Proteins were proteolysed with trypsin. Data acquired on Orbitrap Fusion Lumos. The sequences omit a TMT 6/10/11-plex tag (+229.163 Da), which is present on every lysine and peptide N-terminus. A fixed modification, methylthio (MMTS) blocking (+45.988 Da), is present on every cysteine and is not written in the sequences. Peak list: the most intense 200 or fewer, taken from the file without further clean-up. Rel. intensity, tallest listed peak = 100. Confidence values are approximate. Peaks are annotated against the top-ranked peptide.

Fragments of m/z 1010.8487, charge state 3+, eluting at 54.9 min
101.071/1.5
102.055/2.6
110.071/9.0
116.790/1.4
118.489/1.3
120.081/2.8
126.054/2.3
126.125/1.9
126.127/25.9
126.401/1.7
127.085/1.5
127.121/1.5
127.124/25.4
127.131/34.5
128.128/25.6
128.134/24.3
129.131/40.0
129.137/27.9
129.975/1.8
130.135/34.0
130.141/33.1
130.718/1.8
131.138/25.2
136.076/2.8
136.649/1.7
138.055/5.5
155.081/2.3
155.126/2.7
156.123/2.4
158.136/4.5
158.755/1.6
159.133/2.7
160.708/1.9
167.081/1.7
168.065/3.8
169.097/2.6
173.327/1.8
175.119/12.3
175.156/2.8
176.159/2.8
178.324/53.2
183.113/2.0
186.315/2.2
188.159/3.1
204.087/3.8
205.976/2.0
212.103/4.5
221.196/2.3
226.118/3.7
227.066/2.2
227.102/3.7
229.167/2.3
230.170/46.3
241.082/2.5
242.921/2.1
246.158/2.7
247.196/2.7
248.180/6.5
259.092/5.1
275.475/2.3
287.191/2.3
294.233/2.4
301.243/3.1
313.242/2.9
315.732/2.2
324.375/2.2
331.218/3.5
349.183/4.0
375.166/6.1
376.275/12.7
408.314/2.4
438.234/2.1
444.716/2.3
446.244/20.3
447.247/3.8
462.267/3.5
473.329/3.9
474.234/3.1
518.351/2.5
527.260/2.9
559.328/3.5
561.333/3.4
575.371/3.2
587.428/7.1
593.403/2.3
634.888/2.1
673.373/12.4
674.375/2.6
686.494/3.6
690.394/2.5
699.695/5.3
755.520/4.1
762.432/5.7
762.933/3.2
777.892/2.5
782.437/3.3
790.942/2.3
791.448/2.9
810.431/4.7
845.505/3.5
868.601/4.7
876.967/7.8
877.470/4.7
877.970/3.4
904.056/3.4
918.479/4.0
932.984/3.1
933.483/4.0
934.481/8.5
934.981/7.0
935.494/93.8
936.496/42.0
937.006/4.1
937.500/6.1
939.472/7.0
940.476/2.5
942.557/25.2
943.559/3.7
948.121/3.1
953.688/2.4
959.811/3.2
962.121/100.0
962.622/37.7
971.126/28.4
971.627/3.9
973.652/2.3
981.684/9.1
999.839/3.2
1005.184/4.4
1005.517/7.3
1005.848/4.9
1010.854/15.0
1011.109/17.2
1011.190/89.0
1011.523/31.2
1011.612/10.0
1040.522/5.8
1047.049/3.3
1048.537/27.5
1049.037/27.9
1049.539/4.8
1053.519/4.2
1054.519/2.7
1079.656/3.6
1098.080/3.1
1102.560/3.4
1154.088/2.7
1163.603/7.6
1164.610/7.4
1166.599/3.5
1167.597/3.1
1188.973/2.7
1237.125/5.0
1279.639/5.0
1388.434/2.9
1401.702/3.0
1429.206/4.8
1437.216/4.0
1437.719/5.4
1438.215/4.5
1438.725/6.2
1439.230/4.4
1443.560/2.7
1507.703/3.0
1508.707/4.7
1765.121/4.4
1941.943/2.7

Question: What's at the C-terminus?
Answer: R = arginine.

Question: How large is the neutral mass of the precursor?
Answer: The value is 3029.524 Da, the product of (m/z − 1.00728) and 3.

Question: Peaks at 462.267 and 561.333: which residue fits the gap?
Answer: With a residue mass of 99.068, valine (V) matches the gap of 99.066.

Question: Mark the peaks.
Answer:
mz,ion
175.12,y1 +R
349.18,y3 +SS
462.27,y4 +L
561.33,y5 +V
935.49,y8 +PNY
1163.60,y10 +LD
1507.70,y14
932.98,y15^2+ +K
331.22,b1 +T
446.24,b2 +D
559.33,b3 +L
673.37,b4 +N
810.43,b5 +H
939.47,b6 +E
1053.52,b7 +N
527.26,b7^2+
1166.60,b8 +L
762.43,b9^2+ +K
790.94,b10^2+ +G
876.97,b12^2+ +GD
934.48,b13^2+ +D
1048.54,b15^2+ +LD
1154.09,b17^2+ +PN
1102.56,y18-17^2+
782.44,b10-17^2+
1005.18,precursor-17^3+
1010.85,precursor^3+
375.17,internal-PNY
474.23,internal-PNYV
102.06,imm E
110.07,imm H
136.08,imm Y
230.17,intact tag
126.13,tag reporter
126.13,tag reporter
127.12,tag reporter
127.12,tag reporter
127.13,tag reporter
128.13,tag reporter
128.13,tag reporter
129.13,tag reporter
129.14,tag reporter
130.14,tag reporter
130.14,tag reporter
131.14,tag reporter
447.25,b2 isotope
674.38,b4 isotope
762.93,b9^2+ isotope
791.45,b10^2+ isotope
877.47,b12^2+ isotope
877.97,b12^2+ 2nd isotope
933.48,y15^2+ isotope
934.98,b13^2+ isotope
936.50,y8 isotope
937.50,y8 2nd isotope
940.48,b6 isotope
1005.52,precursor-17^3+ isotope
1005.85,precursor-17^3+ 2nd isotope
1049.04,b15^2+ isotope
1049.54,b15^2+ 2nd isotope
1054.52,b7 isotope
1164.61,y10 isotope
1167.60,b8 isotope
1508.71,y14 isotope

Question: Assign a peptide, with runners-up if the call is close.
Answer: TDLNHENLKGGDDLDPNYVLSSR [high]

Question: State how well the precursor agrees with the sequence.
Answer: From the calculated m/z, 1010.8559, an error of -7.2 ppm follows.

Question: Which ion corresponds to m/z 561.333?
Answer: The ion y5 gives the peak at m/z 561.333; it corresponds to the last 5 residues (VLSSR), charge 1+.